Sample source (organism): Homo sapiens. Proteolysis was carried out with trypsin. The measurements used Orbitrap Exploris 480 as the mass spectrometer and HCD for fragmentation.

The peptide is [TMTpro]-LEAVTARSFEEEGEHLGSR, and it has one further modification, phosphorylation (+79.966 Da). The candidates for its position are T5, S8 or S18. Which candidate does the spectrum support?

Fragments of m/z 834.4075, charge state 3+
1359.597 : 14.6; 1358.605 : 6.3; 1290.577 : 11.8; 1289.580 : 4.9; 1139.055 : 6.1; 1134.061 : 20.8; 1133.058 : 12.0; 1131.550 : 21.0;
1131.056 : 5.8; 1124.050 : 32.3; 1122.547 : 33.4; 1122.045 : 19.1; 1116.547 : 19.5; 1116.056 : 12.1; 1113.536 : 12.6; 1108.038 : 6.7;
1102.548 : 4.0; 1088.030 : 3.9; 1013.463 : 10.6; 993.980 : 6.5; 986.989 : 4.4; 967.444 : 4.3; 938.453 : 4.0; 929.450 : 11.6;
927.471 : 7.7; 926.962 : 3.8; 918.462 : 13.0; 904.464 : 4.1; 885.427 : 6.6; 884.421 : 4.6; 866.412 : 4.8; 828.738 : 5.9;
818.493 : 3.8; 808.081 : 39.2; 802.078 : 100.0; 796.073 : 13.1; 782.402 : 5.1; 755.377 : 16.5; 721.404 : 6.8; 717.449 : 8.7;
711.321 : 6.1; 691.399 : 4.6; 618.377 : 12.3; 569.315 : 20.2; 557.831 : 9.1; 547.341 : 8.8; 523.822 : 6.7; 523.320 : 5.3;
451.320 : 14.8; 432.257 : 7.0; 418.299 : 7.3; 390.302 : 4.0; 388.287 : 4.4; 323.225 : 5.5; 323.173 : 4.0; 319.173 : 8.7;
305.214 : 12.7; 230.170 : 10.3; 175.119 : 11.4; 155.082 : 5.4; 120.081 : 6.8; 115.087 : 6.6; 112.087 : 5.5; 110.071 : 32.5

For b(7)^2 at 523.320 and b(5) at 818.493, S8 gives a match and placement on T5 gives none. With the modification on S8 there is a fit to y(5) at 569.315, y(7) at 755.377 and y(9) at 1013.463; with it on S18 there is not. The answer is S8, corresponding to [TMTpro]-LEAVTARS[Phospho]FEEEGEHLGSR.

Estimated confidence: 99%
Assignments:
y(1) +R 175.119
y(3) +GS 319.173
y(4) +L 432.257
y(5) +H 569.315
y(7) +GE 755.377
y(8) +E 884.421
y(9) +E 1013.463
y(11) +FE 1289.580
b(1) +[TMTpro]-L 418.299
b(2) +E 547.341
b(3) +A 618.377
b(4) +V 717.449
b(5) +T 818.493
b(7)^2 +AR 523.320
y(8)-18 866.412
y(12)-98 1358.605
b(8)-98^2 557.831
a(1) 390.302
imm(H) 110.071
imm(R-17) 112.087
imm(F) 120.081
intact tag 305.214
b(7)^2 isotope 523.822